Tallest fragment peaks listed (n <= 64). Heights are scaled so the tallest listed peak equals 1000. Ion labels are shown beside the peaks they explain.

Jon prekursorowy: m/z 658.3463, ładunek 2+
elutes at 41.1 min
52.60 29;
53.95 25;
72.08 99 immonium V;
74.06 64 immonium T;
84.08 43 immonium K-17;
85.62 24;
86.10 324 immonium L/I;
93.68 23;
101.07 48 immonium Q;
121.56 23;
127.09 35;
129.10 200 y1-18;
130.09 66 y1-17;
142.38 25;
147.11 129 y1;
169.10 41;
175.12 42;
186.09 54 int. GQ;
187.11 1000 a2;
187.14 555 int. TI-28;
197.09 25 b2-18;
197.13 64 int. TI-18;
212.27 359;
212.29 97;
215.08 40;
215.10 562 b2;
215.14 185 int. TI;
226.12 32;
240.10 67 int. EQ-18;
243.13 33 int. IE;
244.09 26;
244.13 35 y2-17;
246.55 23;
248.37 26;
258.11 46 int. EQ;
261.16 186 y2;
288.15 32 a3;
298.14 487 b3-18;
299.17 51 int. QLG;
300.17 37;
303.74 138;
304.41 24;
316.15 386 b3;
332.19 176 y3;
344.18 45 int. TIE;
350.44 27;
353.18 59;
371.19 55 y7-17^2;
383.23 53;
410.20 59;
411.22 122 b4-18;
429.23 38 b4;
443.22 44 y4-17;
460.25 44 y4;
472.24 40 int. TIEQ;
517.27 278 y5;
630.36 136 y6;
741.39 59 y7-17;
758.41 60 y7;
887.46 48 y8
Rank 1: DVTIEQLGQANK
Estimated confidence: 0.99
Mods: none; Elemental formula: C55H94N16O21; Calculated mass: 1314.6779 Da; Precursor error: +0.1 ppm; Explained intensity: 82%; Species: Fructobacillus tropaeoli

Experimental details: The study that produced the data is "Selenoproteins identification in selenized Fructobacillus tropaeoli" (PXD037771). The sample analysed here came from Fructobacillus tropaeoli. Experimental condition: strain: CRL 2034; material: cell-free extract; medium: MRSf; time: 24 h growth; extract: size-exclusion chromatography selenium peak fraction, trypsin digest. Enzymatic digestion was performed using trypsin. Fragment spectra were generated by HCD and measured on Q Exactive HF.